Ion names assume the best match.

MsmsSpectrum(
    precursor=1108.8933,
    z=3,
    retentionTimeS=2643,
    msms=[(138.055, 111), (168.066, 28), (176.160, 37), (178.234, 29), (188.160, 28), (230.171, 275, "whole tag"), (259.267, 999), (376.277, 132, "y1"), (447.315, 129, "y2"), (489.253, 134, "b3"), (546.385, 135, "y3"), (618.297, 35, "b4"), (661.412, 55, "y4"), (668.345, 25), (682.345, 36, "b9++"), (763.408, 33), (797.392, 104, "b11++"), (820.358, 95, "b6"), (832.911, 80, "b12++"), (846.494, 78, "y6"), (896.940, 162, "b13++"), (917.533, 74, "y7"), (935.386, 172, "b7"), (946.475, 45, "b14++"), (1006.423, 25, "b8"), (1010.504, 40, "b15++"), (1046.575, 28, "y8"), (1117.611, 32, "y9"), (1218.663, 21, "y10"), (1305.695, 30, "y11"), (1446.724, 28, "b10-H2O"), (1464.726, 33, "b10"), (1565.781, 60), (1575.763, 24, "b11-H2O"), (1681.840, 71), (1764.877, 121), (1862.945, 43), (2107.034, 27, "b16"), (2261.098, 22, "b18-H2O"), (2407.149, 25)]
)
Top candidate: [TMT6plex]-GSDESDDAK[TMT6plex]TEAQVQSTAEAGQDVAK[TMT6plex], 0.99
Molecular formula: C128[13C]12H229N34[15N]3O55
Cleavages seen: 21 of 25
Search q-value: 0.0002
From protein: Dihydrolipoyllysine-residue acetyltransferase component of pyruvate dehydrogenase complex (pdhC, P21883)
Position in protein: 88-113
Protein's organism: Bacillus subtilis
Measured neutral mass: 3323.658 Da

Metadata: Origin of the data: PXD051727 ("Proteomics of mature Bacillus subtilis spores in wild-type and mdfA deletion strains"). The sample was sourced from Bacillus subtilis PY79. Experimental condition: strain: PY79; material: mature spores; extract: high pH reversed-phase peptide fraction; fraction: 1. Proteolysis was carried out with trypsin. The instrument was Orbitrap Fusion.